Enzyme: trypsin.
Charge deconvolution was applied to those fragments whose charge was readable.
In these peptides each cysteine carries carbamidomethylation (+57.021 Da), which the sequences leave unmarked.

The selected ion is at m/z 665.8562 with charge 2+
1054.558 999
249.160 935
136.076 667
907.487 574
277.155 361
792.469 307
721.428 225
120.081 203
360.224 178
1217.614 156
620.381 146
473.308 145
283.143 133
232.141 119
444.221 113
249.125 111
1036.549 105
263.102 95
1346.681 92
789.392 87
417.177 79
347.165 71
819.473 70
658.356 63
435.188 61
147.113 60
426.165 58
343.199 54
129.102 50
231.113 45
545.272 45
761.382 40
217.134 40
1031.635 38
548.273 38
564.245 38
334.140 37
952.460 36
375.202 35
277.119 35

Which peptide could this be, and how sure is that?
LYFDATFLNVK (prob. 0.99)

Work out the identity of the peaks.
147.113  y1 +K
360.224  y3 +NV
473.308  y4 +L
620.381  y5 +F
721.428  y6 +T
792.469  y7 +A
907.487  y8 +D
1054.558  y9 +F
1217.614  y10 +Y
277.155  b2 +LY
129.102  y1-H2O
343.199  y3-NH3
1036.549  y9-H2O
249.160  a2
231.113  int(TF-H2O)
249.125  int(TF)
263.102  int(FD)
334.140  int(FDA)
375.202  int(FLN)
426.165  int(YFD)
435.188  int(FDAT)
120.081  imm. F
136.076  imm. Y